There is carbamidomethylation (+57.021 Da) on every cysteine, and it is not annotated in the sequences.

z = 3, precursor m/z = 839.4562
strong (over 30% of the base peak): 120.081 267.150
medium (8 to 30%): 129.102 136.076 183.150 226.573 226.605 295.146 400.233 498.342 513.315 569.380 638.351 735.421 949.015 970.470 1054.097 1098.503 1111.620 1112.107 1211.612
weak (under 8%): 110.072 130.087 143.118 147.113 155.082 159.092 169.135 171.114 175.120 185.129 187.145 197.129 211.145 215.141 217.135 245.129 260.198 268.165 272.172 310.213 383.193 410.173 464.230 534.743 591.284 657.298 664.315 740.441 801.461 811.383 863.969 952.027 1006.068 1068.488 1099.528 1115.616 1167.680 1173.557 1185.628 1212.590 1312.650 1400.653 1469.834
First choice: FFDPLGLAADPEKTAQ(+0.98)LQLAEIK - tentative; or FFDPLGLAADPEKTAQLQ(+0.98)LAEIK - doubtful
Precursor neutral mass: 2515.347 Da
Peak labels (first sequence): imm F 120.08, y(1)-H2O 129.10, y(1)-NH3 130.09, internal-LG-CO 143.12, y(1) 147.11, internal-LG 171.11, internal-PL-CO 183.15, internal-LA 185.13, internal-PL 211.15, y(2) 260.20, a(2) 267.15, internal-PLG 268.17, b(2) 295.15, internal-DPLG 383.19, b(3) 410.17, y(13)²⁺ 735.42, y(16)²⁺ 863.97, y(18)²⁺ 949.02, y(20)²⁺ 1054.10, y(21)²⁺ 1111.62, y(10) 1115.62, b(22)²⁺ 1185.63, y(13) 1469.83

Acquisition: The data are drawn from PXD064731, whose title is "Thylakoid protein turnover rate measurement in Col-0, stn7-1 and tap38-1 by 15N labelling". The sample was obtained from Arabidopsis thaliana. Thylakoid proteins reduced (TCEP), alkylated (iodoacetamide), trypsin in-solution digest, C18 desalting; nano-LC (Ultimate 3000, PepMap C18) on Orbitrap Exploris 240 with a long acetonitrile gradient; 15N metabolic labelling for turnover. Recorded for this sample: strain: Col-0; genotype: wild type; treatment: 15N metabolic labelling. Proteolysis: trypsin. The instrument in this experiment was Orbitrap Exploris 240; ions were fragmented by HCD.